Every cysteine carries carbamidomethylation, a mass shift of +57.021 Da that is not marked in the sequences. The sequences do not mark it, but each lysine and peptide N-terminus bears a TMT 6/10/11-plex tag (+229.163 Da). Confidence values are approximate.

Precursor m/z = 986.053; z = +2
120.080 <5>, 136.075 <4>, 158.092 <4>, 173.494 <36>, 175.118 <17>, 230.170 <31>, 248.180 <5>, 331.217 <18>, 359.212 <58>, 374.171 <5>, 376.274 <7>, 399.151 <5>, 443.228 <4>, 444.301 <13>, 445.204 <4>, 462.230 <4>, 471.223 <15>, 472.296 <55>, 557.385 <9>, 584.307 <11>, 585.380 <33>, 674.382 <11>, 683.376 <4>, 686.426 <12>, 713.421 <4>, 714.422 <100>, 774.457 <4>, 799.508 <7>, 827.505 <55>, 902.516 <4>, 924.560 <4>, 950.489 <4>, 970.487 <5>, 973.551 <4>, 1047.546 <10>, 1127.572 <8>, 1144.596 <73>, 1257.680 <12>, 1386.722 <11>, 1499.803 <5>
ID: ELIELPPFEIVTGER - 99%
Mods: only the fixed ones
Formula: C88[13C]4H148N19[15N]O27
Intensity explained: 88%
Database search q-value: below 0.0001
Order not fixed by the main ion series: F8-E9, I10-V11, T12-E14
Fragment ions:
120.080	immonium F
158.092	y1-17
175.118	y1
230.170	cleaved tag
331.217	a1
359.212	b1
374.171	internal PFE
444.301	a2
445.204	y4-17
462.230	y4
471.223	internal PPFE
472.296	b2
557.385	a3
584.307	internal PPFEI
585.380	b3
674.382	y6
683.376	internal PPFEIV
686.426	a4
714.422	b4
799.508	a5
827.505	b5
924.560	b6
950.489	y8
1047.546	y9
1127.572	y10-17
1144.596	y10
1257.680	y11
1386.722	y12
1499.803	y13

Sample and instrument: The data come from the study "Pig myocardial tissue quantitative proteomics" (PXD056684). Origin (species): Sus scrofa domesticus. The sample was digested using trypsin. Recorded with HCD fragmentation (instrument: Orbitrap Fusion).